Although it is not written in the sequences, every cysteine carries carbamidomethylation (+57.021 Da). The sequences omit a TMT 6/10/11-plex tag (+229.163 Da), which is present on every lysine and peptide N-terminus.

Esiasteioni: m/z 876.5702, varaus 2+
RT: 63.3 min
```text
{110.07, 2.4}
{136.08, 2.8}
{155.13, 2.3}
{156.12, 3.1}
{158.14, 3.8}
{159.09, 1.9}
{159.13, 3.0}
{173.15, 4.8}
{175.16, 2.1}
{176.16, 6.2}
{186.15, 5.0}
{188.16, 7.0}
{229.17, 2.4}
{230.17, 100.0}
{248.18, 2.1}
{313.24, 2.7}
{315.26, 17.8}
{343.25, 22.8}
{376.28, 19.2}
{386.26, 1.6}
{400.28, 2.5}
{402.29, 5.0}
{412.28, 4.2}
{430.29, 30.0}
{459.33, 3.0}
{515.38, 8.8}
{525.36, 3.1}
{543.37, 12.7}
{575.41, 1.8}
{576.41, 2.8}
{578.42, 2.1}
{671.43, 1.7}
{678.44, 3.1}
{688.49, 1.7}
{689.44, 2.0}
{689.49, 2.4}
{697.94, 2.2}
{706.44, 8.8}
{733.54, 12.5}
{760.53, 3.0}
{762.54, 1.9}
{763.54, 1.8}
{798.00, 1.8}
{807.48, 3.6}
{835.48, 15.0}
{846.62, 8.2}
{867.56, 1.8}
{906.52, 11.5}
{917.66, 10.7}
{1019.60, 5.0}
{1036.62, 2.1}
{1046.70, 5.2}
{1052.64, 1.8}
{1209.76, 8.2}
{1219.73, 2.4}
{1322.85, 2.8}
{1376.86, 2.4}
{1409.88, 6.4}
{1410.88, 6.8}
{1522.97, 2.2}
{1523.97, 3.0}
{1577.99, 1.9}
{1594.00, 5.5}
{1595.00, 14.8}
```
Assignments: 376.28: y1 +K | 733.54: y2 +K | 846.62: y3 +L | 917.66: y4 +A | 459.33: y4(2+) | 1046.70: y5 +E | 1209.76: y6 +Y | 1322.85: y7 +I | 1409.88: y8 +S | 343.25: b1 +L | 430.29: b2 +S | 543.37: b3 +I | 706.44: b4 +Y | 835.48: b5 +E | 906.52: b6 +A | 1019.60: b7 +L | 1376.86: b8 +K | 412.28: b2-H2O | 525.36: b3-H2O | 315.26: a1 | 402.29: a2 | 515.38: a3 | 678.44: a4 | 807.48: a5 | 867.56: precursor-H2O(2+) | 671.43: int(EALK) | 136.08: imm. Y | 230.17: cleaved tag | 1410.88: y8 M+1
Ranking: {"LSIYEALKK": "99%"}
Chemical formula: C74[13C]12H145N14[15N]3O20; Calculated mass: 1751.1165 Da; Precursor mass error: +5.3 ppm; Share of listed intensity explained: 76%; Cleavages seen: 8 of 8; Taxon: Mus musculus; Neutral mass: 1751.126 Da; Order not fixed by the main ion series: none

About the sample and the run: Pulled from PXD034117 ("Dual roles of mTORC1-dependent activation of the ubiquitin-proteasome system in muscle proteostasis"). The sample derives from Mus musculus. Recorded for this sample: material: skeletal muscle. The sample was digested using trypsin. Note that the instrument was Q Exactive HF.